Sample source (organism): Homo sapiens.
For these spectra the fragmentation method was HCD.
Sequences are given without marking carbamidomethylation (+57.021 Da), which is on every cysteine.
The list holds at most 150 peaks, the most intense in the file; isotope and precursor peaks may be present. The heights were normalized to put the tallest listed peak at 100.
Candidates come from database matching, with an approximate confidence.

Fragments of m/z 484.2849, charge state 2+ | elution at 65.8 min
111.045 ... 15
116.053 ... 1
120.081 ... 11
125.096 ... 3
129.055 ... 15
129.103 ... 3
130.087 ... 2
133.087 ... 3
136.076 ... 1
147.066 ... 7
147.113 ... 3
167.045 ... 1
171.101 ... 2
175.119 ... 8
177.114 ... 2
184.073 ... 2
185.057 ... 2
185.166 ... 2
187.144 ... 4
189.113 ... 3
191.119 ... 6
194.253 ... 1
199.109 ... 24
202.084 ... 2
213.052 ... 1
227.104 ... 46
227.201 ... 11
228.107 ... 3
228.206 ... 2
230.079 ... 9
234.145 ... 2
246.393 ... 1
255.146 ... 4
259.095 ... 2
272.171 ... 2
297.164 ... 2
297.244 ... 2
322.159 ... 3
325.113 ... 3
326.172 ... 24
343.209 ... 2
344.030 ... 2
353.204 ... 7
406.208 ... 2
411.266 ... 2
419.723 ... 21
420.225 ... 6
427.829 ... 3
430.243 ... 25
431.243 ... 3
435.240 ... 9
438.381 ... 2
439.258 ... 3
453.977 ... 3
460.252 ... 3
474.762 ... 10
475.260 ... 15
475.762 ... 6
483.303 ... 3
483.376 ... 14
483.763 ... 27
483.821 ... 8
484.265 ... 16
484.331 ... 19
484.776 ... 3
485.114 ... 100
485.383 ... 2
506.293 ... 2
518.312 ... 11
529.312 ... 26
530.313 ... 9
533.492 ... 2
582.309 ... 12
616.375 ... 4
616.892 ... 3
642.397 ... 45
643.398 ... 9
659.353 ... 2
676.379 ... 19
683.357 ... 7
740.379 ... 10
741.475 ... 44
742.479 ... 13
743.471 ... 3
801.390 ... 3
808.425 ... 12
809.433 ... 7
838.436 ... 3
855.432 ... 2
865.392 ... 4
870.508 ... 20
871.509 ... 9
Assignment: PEVLVSAPR (prob. 99%)
Modified residues: none
Elemental formula: C43H74N12O13
Calculated mass: 966.5498 Da
Precursor error: +5.6 ppm
Matched intensity: 31%
From protein: Protein O-glucosyltransferase 3 (POGLUT3, Q7Z4H8)
Protein positions: 23-31
Protein's organism: Homo sapiens
Stretches of unproven order: none
Assigned peaks: 175.119 y1, 199.109 a2, 227.104 b2, 228.107 b2+i, 255.146 y2-NH3, 272.171 y2, 326.172 b3, 343.209 y3, 430.243 y4, 431.243 y4+i, 439.258 b4, 529.312 y5, 530.313 y5+i, 642.397 y6, 643.398 y6+i, 870.508 y8, 871.509 y8+i